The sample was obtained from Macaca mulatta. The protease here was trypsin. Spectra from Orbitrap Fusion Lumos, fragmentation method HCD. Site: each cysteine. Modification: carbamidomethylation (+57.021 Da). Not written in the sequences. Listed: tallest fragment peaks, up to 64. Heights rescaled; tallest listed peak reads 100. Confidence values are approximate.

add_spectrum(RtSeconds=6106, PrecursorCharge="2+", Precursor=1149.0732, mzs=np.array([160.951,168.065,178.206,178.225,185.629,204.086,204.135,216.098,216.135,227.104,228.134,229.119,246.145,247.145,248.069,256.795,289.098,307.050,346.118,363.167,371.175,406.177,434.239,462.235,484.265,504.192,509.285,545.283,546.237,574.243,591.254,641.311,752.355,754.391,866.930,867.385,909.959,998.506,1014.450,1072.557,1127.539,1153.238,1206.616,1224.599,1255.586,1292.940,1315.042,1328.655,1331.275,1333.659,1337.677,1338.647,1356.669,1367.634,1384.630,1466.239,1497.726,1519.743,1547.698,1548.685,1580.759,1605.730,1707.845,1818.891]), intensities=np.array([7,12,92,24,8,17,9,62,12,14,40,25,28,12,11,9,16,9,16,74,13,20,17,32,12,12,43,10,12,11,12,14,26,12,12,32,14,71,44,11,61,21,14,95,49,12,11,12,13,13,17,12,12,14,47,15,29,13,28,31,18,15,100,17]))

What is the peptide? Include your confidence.
1. SQFVQPICLPEPGSTFPAGHK, probability 0.99

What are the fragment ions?
509.285: y5, 998.506: y10, 1127.539: y11, 1224.599: y12, 1337.677: y13, 1497.726: y14, 1707.845: y16, 216.098: b2, 363.167: b3, 462.235: b4, 1818.891: y17-17, 909.959: y17-17^2+, 434.239: a4, 371.175: internal PIC
Probably mixed in: AACAQLHDFLQEYGTQGCQV, 2+, precursor 1148.51. Ions: 246.145: y2, 406.177: y3, 591.254: y5, 752.355: b7, 1014.450: b9, 1255.586: b11, 1384.630: b12, 1547.698: b13